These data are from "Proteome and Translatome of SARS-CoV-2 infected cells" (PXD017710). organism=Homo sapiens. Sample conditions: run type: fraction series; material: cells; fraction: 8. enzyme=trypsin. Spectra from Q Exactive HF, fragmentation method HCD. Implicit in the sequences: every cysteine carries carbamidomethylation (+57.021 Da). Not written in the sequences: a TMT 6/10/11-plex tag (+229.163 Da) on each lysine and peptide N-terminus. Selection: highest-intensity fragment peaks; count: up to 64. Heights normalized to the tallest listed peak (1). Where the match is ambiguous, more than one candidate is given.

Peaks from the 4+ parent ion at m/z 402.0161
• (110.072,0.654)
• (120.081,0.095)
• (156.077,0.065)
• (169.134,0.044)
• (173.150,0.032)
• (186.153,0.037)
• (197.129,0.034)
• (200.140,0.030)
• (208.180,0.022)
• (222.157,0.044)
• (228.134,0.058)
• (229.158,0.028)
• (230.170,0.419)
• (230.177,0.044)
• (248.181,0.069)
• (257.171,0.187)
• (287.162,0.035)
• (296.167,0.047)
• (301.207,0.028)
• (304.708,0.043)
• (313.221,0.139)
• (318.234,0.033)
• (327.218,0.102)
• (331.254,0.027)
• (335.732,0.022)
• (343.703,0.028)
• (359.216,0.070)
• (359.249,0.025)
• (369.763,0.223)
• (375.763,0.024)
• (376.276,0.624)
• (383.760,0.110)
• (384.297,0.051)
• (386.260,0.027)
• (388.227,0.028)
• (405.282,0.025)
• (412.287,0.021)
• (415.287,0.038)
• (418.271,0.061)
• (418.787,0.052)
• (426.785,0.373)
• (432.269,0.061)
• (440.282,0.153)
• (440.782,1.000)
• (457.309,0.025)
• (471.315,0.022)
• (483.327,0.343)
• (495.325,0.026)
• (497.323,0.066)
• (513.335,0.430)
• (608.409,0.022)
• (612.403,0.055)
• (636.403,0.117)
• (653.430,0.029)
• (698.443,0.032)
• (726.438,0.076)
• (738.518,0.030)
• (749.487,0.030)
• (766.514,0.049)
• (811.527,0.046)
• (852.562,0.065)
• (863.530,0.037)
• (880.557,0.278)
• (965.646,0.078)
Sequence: ARPVINIVHK (firm, 99%)
Formula: C68[13C]8H131N19[15N]2O16; Precursor error: +3.8 ppm; Bond coverage: 8 of 9; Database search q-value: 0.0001; From protein: Integrin alpha-3 (ITGA3, P26006); Protein's organism: Homo sapiens
Fragment matches:
• (110.072,0.654) "Imm-H"
• (120.081,0.095) "?"
• (156.077,0.065) "?"
• (169.134,0.044) "internal-PV-CO"
• (173.150,0.032) "?"
• (186.153,0.037) "?"
• (197.129,0.034) "internal-PV"
• (200.140,0.030) "internal-IN-CO"
• (208.180,0.022) "?"
• (222.157,0.044) "?"
• (228.134,0.058) "internal-IN"
• (229.158,0.028) "b2 2+"
• (230.170,0.419) "tag ion"
• (230.177,0.044) "?"
• (248.181,0.069) "?"
• (257.171,0.187) "y2 2+"
• (287.162,0.035) "?"
• (296.167,0.047) "?"
• (301.207,0.028) "b1"
• (304.708,0.043) "?"
• (313.221,0.139) "?"
• (318.234,0.033) "?"
• (327.218,0.102) "b4 2+"
• (331.254,0.027) "?"
• (335.732,0.022) "?"
• (343.703,0.028) "?"
• (359.216,0.070) "?"
• (359.249,0.025) "y1-NH3"
• (369.763,0.223) "?"
• (375.763,0.024) "?"
• (376.276,0.624) "y1"
• (383.760,0.110) "b5 2+"
• (384.297,0.051) "?"
• (386.260,0.027) "?"
• (388.227,0.028) "?"
• (405.282,0.025) "?"
• (412.287,0.021) "?"
• (415.287,0.038) "?"
• (418.271,0.061) "?"
• (418.787,0.052) "?"
• (426.785,0.373) "?"
• (432.269,0.061) "b6-NH3 2+"
• (440.282,0.153) "b2-NH3"
• (440.782,1.000) "b6 2+"
• (457.309,0.025) "b2"
• (471.315,0.022) "?"
• (483.327,0.343) "?"
• (495.325,0.026) "y2-H2O"
• (497.323,0.066) "b7 2+"
• (513.335,0.430) "y2"
• (608.409,0.022) "?"
• (612.403,0.055) "y3"
• (636.403,0.117) "b4-NH3"
• (653.430,0.029) "b4"
• (698.443,0.032) "?"
• (726.438,0.076) "?"
• (738.518,0.030) "a5"
• (749.487,0.030) "b5-NH3"
• (766.514,0.049) "b5"
• (811.527,0.046) "?"
• (852.562,0.065) "a6"
• (863.530,0.037) "b6-NH3"
• (880.557,0.278) "b6"
• (965.646,0.078) "?"